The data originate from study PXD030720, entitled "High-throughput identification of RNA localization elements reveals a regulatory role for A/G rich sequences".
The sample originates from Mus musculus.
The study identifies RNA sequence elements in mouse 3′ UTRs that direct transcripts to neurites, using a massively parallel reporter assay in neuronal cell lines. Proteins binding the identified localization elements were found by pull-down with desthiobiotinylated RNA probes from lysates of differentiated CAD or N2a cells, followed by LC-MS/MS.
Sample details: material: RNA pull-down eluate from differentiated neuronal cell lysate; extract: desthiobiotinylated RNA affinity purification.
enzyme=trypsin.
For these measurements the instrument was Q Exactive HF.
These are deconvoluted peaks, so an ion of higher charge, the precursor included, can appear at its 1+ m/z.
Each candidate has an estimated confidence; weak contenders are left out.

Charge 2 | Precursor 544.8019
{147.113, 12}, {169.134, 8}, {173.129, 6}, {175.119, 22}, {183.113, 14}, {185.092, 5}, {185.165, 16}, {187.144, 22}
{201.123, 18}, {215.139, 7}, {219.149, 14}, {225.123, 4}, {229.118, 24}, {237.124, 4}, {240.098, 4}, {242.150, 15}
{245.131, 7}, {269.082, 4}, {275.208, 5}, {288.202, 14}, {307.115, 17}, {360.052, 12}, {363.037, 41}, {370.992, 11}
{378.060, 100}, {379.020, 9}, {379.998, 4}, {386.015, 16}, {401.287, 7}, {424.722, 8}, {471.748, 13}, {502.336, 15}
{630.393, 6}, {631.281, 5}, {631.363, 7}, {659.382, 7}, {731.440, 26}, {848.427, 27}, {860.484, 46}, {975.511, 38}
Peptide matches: {"LDETQTLLR": "99%"}
PTMs: none
Theoretical neutral mass: 1087.5873 Da
Precursor error: +1.8 ppm
Intensity explained: 34%
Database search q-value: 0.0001
Protein: Dynactin subunit 1 (Dctn1, O08788)
Residues: 998-1006
Observed mass: 1087.589 Da
Fragment annotation:
175.119  y1 +R
288.202  y2 +L
401.287  y3 +L
502.336  y4 +T
630.393  y5 +Q
731.440  y6 +T
860.484  y7 +E
975.511  y8 +D
229.118  b2 +LD
201.123  a2